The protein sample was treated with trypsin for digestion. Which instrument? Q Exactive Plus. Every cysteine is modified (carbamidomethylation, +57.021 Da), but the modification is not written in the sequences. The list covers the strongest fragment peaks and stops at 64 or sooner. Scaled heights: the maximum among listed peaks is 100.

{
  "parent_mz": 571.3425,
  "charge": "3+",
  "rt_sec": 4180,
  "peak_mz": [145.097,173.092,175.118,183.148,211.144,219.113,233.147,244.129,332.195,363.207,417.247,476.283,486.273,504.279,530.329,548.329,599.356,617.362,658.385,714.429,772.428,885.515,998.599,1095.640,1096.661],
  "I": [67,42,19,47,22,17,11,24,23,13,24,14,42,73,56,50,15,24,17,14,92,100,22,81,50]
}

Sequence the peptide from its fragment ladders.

The neutral mass calculated from the precursor m/z 571.3425 and charge 3+ is 1711.006 Da.

With water plus a proton (19.018) as the starting point, the y ladder from the C-terminus reads:
y1 175.118: +156.100 = R
y3 417.247: +242.129 = maybe E + L/I, or K + N; order not shown
y4 530.329: +113.082 = L/I
y5 658.385: +128.056 = Q
y6 772.428: +114.043 = N
y7 885.515: +113.087 = L/I
y8 998.599: +113.084 = L/I
y9 1095.640: +97.041 = P
Difference between MH+ and the last y ion: 616.37 = residues left unassigned

For the b series, read from the N-terminus and start from a proton (1.007):
b2 173.092: +172.085 = maybe A + T; order not shown
b3 244.129: +71.037 = A
b5 504.279: +260.150 = maybe F + L/I; order not shown
b6 617.362: +113.083 = L/I
b7 714.429: +97.067 = P

Partial sequence: [172.085]A[260.150]LPLLNQL[242.129]R. Read L as L or I.

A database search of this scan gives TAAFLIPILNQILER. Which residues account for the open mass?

TA accounts for the 172.085 gap (calc. 172.085).
FL accounts for the 260.150 gap (calc. 260.152).
LE accounts for the 242.129 gap (calc. 242.127).
Peptide mass: 1711.003 Da (calculated).

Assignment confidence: 99%
Annotation: y7 (885.52), y6 (772.43), y9 (1095.64), b5 (504.28), a2 (145.10), y4 (530.33), y9(2+) (548.33), internal IP-CO (183.15), b2 (173.09), b5-H2O (486.27), y3 (417.25), b6 (617.36), b3 (244.13), internal AFL (332.20), y8 (998.60), internal IP (211.14), y1 (175.12), y5 (658.39), internal AF (219.11), b6-H2O (599.36), b7 (714.43), a5 (476.28)